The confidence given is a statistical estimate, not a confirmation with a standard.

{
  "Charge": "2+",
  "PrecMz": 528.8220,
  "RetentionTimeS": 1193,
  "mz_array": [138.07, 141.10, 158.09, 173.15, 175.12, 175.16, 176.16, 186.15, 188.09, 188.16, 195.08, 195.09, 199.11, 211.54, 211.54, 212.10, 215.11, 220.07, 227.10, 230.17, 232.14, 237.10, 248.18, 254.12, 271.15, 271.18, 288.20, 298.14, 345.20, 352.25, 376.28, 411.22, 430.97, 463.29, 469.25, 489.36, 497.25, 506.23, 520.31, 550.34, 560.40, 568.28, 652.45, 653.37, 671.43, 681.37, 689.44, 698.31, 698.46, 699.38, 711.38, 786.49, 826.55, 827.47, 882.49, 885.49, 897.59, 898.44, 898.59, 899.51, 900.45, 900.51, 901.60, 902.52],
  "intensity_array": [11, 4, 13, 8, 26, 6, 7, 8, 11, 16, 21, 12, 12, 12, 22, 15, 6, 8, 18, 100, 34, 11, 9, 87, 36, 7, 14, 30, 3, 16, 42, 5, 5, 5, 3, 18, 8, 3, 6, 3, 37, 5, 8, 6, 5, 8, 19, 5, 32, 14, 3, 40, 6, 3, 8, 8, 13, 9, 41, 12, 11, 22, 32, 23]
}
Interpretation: NRPEALK[TMT6plex]
Confidence in the match: 98%
Modified residues: a TMT 6/10/11-plex tag on K7
Matched intensity: 44%
Bond coverage: 5 of 6
Order taken from the database: N1-R2
Peaks accounted for:
230.17 cleaved tag
254.12 b2-NH3+
271.15 b2+
298.14 int(PEA)
376.28 y1+
411.22 int(PEAL)
463.29 y6-NH3++
469.25 a4+
489.36 y2+
497.25 b4+
520.31 p-NH3++
560.40 y3+
568.28 b5+
653.37 a6+
671.43 y4-H2O+
681.37 b6+
689.44 y4+
786.49 y5+

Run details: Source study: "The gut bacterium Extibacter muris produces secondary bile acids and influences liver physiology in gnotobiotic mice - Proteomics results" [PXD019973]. Organism(s): Mus musculus. The sample: material: liver. The peptides result from digestion with trypsin. Which instrument? Q Exactive HF.